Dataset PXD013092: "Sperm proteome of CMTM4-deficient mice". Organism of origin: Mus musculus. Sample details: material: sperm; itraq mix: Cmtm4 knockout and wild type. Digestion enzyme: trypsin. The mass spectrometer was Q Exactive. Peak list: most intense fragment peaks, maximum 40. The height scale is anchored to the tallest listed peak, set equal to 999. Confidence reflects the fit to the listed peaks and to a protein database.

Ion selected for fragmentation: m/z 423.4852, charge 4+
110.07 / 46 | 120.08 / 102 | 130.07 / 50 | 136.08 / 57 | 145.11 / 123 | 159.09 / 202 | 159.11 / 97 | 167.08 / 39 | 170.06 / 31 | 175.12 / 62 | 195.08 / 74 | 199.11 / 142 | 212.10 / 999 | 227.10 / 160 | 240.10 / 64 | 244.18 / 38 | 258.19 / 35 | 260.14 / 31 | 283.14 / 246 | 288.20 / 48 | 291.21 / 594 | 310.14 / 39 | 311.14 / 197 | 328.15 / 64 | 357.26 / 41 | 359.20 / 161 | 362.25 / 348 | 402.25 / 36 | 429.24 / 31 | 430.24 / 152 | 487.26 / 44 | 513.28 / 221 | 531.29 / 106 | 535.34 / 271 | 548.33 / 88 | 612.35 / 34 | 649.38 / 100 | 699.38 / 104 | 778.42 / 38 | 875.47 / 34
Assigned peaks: 291.21 (y1), 362.25 (y2), 548.33 (y3), 649.38 (y4), 778.42 (y5), 875.47 (y6), 244.18 (b1), 359.20 (b2), 430.24 (b3), 531.29 (b4), 429.24 (y6-H2O²⁺), 513.28 (b4-H2O), 612.35 (b5-H2O), 699.38 (b6-H2O), 402.25 (a3), 199.11 (internal-PE-CO), 227.10 (internal-PE), 310.14 (internal-PET-H2O), 328.15 (internal-PET), 159.09 (immonium W), 145.11 (tag ion)
Sequence: (itraq4)-VDATVSVPETWAK(itraq4) (confidence 99%)
Modified residues: an iTRAQ 4-plex tag on the N-terminus and an iTRAQ 4-plex tag on K13; Elemental formula: C71[13C]6H123N17[15N]2O23; Theoretical neutral mass: 1689.9181 Da; Bonds covered: 10 of 12; Protein: Tektin-3 (Tekt3, Q6X6Z7); Location: 290-302; Protein's organism: Mus musculus; Order taken from the database: V5-V7